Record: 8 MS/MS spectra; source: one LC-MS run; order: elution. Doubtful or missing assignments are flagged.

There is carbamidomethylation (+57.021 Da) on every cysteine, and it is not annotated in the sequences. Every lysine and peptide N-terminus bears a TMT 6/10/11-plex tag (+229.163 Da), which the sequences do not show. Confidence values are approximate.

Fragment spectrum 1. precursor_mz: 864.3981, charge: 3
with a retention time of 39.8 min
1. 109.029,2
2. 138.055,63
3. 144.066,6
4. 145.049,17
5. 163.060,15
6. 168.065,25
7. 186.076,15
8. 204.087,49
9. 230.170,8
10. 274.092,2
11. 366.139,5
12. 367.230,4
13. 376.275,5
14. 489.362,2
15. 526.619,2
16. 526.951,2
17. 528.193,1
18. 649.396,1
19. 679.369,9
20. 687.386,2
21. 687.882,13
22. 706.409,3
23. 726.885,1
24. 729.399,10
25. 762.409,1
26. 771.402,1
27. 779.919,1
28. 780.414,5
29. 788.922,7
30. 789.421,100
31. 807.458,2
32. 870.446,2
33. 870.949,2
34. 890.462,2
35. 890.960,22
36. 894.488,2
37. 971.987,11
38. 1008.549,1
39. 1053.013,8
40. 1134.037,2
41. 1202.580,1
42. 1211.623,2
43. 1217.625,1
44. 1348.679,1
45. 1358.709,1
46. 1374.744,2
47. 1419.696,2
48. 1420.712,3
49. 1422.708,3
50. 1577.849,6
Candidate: HN[+1216.4229]STGCLK [0.90]
Source protein: Clusterin (CLU, P25473)
Taxon: Canis lupus
Ion assignments: HexNAc fragment at 138.06, HexNAc fragment at 144.07, HexNAc-2H2O at 168.07, HexNAc-H2O at 186.08, HexNAc at 204.09, cleaved tag at 230.17, HexHexNAc at 366.14, b1 at 367.23, y1 at 376.28, y2 at 489.36, Y1 3+ at 526.62, Y1 3+ M+1 at 526.95, Hex2HexNAc at 528.19, y3 at 649.40, Y0 2+ at 687.88, y4 at 706.41, Y1 2+ at 789.42, y5 at 807.46, Y2 2+ at 890.96, y6 at 894.49, Y3 2+ at 971.99, y7 at 1008.55, Y4 2+ at 1053.01, Y5 2+ at 1134.04, Y0 at 1374.74, Y1 at 1577.85

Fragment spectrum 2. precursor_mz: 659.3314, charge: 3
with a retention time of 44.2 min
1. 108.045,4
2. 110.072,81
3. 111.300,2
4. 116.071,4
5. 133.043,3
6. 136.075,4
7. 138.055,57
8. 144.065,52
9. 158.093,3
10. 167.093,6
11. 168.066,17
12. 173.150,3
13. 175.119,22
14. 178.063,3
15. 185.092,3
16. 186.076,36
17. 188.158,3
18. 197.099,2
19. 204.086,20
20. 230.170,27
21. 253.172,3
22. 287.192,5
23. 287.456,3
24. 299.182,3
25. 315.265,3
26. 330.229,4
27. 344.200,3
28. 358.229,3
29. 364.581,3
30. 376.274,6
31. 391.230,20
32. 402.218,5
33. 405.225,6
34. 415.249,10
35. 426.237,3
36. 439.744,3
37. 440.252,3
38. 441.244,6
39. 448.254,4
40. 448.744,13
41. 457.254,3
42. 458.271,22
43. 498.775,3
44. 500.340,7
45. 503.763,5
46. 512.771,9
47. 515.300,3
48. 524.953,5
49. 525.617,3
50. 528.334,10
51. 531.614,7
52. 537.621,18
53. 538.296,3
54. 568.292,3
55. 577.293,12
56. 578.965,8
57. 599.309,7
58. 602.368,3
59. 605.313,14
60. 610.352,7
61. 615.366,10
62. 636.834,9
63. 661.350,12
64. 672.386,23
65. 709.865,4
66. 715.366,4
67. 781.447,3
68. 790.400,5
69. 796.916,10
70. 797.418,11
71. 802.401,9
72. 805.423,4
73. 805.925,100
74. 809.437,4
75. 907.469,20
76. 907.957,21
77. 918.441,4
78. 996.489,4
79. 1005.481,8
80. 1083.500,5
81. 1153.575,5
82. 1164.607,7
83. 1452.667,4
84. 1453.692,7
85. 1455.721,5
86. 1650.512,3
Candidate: GAGISGHSQEPSVR + O-linked sugar of composition HexNAc1Hex1 (+365.132 Da) (site open) [0.90]
Ion assignments: immonium H at 110.07, HexNAc fragment at 138.06, HexNAc fragment at 144.07, y1-NH3 at 158.09, HexNAc-2H2O at 168.07, y1 at 175.12, internal-PS at 185.09, HexNAc-H2O at 186.08, HexNAc at 204.09, cleaved tag at 230.17, b1 at 287.19, a2 at 330.23, b2 at 358.23, b7 2+ at 405.23, b3 at 415.25, y4-NH3 at 441.24, b8 2+ at 448.74, y4 at 458.27, a4 at 500.34, b9-H2O 2+ at 503.76, b9 2+ at 512.77, b4 at 528.33, Y0 3+ at 537.62, b10-H2O 2+ at 568.29, b10 2+ at 577.29, Y1 3+ at 605.31, b5 at 615.37, b6 at 672.39, b13-H2O 2+ at 709.87, y6 at 715.37, a7 at 781.45, y7 at 802.40, Y0 2+ at 805.93, b7 at 809.44, Y1 2+ at 907.47, y9 at 996.49, b10 at 1153.58

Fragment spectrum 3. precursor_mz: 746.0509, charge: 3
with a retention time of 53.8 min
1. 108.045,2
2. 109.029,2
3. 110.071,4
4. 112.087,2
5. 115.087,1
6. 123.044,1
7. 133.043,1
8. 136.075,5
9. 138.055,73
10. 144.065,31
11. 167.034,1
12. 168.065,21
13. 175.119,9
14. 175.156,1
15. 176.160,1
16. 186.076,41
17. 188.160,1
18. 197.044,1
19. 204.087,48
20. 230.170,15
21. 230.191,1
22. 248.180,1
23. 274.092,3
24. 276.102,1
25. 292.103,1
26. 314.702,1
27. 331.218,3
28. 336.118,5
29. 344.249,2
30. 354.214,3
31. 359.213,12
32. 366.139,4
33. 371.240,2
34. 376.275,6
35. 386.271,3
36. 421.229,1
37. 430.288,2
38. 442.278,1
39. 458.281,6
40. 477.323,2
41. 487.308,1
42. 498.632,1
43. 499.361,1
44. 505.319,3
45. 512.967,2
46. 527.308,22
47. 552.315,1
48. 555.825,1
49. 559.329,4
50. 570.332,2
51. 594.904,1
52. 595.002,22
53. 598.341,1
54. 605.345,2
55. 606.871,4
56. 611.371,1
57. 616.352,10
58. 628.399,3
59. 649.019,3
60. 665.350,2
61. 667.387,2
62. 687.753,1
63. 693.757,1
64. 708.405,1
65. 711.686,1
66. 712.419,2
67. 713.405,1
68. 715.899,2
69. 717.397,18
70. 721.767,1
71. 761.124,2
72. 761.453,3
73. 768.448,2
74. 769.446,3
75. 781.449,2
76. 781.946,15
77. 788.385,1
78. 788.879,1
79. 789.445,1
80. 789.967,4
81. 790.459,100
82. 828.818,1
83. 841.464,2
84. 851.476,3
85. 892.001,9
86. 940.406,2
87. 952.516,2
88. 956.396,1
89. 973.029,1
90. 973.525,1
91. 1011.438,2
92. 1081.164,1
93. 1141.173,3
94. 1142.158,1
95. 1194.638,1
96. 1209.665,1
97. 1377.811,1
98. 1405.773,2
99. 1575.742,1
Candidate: RLETPSPQAPVR + O-linked sugar of composition HexNAc1Hex1NeuAc1 (+656.228 Da) (site open) [0.90]
Ion assignments: immonium R-NH3 at 112.09, HexNAc fragment at 138.06, HexNAc fragment at 144.07, HexNAc-2H2O at 168.07, y1 at 175.12, HexNAc-H2O at 186.08, HexNAc at 204.09, cleaved tag at 230.17, NeuAc-H2O at 274.09, NeuAc at 292.10, b3 2+ at 314.70, y3-NH3 at 354.21, HexHexNAc at 366.14, y3 at 371.24, b1 at 386.27, y4 at 442.28, b2 at 499.36, Y0 3+ at 527.31, y5 at 570.33, Y1 3+ at 595.00, b9 2+ at 605.35, b3-NH3 at 611.37, b3 at 628.40, y6 at 667.39, b4-NH3 at 712.42, Y0 2+ at 790.46, y8 at 851.48, Y1 2+ at 892.00, y9 at 952.52, y11 at 1194.64, b9 at 1209.67, a11 at 1377.81, b11 at 1405.77

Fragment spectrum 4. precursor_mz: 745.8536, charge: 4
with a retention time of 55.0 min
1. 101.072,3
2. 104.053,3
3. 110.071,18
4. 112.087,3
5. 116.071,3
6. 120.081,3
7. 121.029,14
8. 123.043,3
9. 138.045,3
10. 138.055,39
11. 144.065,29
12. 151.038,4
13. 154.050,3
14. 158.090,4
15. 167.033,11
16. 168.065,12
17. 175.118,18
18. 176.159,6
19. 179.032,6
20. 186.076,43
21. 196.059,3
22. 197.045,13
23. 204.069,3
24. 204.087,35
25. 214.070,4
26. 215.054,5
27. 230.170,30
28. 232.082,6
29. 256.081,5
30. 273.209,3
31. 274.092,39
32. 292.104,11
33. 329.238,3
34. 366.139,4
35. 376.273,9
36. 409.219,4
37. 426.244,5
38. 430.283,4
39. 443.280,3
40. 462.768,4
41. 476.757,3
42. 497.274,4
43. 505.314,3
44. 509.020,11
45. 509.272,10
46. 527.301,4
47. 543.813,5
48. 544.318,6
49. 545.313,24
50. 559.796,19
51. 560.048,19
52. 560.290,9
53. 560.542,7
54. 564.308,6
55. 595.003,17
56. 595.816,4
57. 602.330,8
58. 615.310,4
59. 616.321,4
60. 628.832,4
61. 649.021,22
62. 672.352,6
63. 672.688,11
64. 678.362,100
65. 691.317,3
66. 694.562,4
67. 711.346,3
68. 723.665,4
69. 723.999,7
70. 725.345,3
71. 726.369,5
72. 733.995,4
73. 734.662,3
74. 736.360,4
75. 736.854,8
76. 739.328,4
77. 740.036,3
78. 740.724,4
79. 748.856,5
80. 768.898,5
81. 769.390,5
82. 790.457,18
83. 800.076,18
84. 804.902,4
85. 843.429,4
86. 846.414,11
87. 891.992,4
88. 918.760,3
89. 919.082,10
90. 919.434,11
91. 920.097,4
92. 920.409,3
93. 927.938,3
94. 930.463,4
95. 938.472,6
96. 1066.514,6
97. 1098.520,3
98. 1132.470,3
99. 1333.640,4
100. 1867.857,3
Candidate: TVDGPSGHEGRTIAPPGR with O-linked sugar of composition HexNAc1Hex1NeuAc2 (+947.323 Da) (unlocalised) [0.90]
Ion assignments: immonium H at 110.07, immonium R-NH3 at 112.09, HexNAc fragment at 138.06, HexNAc fragment at 144.07, y1-NH3 at 158.09, HexNAc-2H2O at 168.07, y1 at 175.12, HexNAc-H2O at 186.08, HexNAc at 204.09, cleaved tag at 230.17, NeuAc-H2O at 274.09, NeuAc at 292.10, HexHexNAc at 366.14, y4-NH3 at 409.22, y4 at 426.24, b2 at 430.28, y9 2+ at 462.77, y5 at 497.27, Y0 4+ at 509.02, Y0 4+ M+1 at 509.27, y10 2+ at 527.30, b3 at 545.31, Y1 4+ at 559.80, Y1 4+ M+1 at 560.05, y11 2+ at 595.82, b4 at 602.33, Y0 3+ at 678.36, y15-NH3 2+ at 736.36, b13 2+ at 768.90, b7 at 843.43

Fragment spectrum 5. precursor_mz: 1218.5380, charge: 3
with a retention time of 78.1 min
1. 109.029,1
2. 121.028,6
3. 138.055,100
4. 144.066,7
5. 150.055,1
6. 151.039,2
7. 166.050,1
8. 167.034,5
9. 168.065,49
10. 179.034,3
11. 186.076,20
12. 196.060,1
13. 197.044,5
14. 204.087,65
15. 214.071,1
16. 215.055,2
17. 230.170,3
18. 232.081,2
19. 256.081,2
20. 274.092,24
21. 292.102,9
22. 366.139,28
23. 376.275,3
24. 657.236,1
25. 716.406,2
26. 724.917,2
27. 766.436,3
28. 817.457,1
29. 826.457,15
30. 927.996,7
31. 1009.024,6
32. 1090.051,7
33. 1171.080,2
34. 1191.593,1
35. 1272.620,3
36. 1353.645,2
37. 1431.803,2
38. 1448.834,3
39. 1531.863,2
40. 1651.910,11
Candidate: no reliable match

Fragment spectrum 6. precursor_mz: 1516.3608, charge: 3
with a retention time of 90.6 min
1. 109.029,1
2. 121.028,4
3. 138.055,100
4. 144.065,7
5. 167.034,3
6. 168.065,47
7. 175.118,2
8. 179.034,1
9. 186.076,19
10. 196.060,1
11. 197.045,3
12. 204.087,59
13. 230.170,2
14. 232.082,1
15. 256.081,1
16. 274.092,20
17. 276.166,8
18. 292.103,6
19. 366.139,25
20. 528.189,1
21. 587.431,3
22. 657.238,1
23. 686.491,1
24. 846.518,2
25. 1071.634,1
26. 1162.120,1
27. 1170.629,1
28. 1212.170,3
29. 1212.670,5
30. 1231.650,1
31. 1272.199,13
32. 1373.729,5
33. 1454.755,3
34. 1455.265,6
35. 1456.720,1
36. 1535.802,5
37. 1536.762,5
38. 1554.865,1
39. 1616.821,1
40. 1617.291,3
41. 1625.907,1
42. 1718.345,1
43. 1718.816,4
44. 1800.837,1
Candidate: KVCPQCPLLAPLN[+2204.7724]DTR picked at isotope +2 [0.90]
Source protein: Alpha-2-HS-glycoprotein (AHSG, A0A8C0P2U0)
Taxon: Canis lupus
Ion assignments: HexNAc fragment at 138.06, HexNAc fragment at 144.07, HexNAc-2H2O at 168.07, y1 at 175.12, HexNAc-H2O at 186.08, HexNAc at 204.09, cleaved tag at 230.17, NeuAc-H2O at 274.09, y2 at 276.17, NeuAc at 292.10, HexHexNAc at 366.14, Hex2HexNAc at 528.19, b1 at 587.43, HexHexNAcNeuAc at 657.24, b2 at 686.49, b3 at 846.52, b5 at 1071.63, Y0 2+ at 1170.63, b6 at 1231.65, Y1 2+ at 1272.20, Y2 2+ at 1373.73, Y3 2+ at 1454.76, Y3 2+ M+1 at 1455.27, Y4 2+ at 1535.80, b9 at 1554.87, Y5 2+ at 1616.82, b10 at 1625.91

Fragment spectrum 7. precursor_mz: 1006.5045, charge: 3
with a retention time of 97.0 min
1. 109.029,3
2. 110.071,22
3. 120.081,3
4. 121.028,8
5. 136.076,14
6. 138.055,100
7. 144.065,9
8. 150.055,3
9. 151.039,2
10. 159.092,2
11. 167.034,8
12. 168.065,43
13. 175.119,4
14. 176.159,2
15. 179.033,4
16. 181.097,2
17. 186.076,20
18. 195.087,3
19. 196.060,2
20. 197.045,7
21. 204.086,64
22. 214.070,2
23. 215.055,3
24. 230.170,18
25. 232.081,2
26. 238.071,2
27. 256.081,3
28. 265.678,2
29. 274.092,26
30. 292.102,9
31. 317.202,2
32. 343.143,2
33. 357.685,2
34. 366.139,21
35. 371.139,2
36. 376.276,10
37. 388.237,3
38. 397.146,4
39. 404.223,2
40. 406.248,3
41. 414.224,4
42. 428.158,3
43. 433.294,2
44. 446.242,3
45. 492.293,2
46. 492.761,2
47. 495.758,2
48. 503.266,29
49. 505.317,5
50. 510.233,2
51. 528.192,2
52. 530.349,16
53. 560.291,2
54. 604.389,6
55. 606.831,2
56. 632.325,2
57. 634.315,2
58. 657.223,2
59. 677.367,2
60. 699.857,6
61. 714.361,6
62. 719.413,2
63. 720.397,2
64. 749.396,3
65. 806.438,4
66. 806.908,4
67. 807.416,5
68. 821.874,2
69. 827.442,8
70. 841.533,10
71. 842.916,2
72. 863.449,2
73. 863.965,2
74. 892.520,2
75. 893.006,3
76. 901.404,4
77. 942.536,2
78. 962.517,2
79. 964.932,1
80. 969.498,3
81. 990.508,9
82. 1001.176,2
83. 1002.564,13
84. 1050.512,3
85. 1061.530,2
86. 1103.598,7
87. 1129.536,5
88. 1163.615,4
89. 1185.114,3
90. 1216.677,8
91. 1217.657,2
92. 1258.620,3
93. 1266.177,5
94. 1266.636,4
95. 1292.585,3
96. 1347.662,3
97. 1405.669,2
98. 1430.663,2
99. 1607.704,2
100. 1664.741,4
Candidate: TDNSTVIPTLPGK with an N-glycan of about 1216 Da, composition not settled [0.90]
Ion assignments: HexNAc fragment at 138.06, HexNAc fragment at 144.07, HexNAc-2H2O at 168.07, HexNAc-H2O at 186.08, HexNAc at 204.09, cleaved tag at 230.17, y3 2+ at 265.68, HexHexNAc at 366.14, y1 at 376.28, y2 at 433.29, b2 at 446.24, Hex2HexNAc at 528.19, y3 at 530.35, b3 at 560.29, y6 at 841.53, Y1 2+ at 1002.56, Y3 2+ at 1185.11

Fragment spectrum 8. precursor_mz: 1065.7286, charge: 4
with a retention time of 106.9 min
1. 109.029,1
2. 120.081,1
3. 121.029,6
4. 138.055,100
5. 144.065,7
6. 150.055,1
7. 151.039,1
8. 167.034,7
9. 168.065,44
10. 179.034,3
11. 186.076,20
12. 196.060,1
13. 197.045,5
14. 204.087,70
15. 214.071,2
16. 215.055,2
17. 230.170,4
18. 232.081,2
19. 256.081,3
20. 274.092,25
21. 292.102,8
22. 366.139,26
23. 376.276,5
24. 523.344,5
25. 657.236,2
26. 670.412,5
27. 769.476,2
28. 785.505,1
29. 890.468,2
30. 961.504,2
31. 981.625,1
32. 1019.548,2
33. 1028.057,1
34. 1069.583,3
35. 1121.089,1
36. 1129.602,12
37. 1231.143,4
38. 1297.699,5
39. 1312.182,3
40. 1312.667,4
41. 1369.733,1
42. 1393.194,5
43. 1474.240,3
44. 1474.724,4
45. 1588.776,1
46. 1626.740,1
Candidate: EN[+2204.7724]LTAPGSASEVFFK [0.90]
Ion assignments: immonium F at 120.08, HexNAc fragment at 138.06, HexNAc fragment at 144.07, HexNAc-2H2O at 168.07, HexNAc-H2O at 186.08, HexNAc at 204.09, cleaved tag at 230.17, NeuAc-H2O at 274.09, NeuAc at 292.10, HexHexNAc at 366.14, y1 at 376.28, y2 at 523.34, HexHexNAcNeuAc at 657.24, y3 at 670.41, y4 at 769.48, Y0 2+ at 1028.06, Y1 2+ at 1129.60, Y2 2+ at 1231.14, y10 at 1297.70, Y4 2+ at 1393.19

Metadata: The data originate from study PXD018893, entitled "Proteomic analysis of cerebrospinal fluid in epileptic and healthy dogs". The sample analysed here came from Canis lupus familiaris. Cerebrospinal fluid proteomes of healthy dogs, dogs with idiopathic epilepsy with or without antiepileptic medication, and dogs with seizures due to structural brain abnormalities were compared. Individual samples were TMT-labelled and multiplexed with a pooled internal standard. Protease for the digest: trypsin. Instrument = Q Exactive Plus.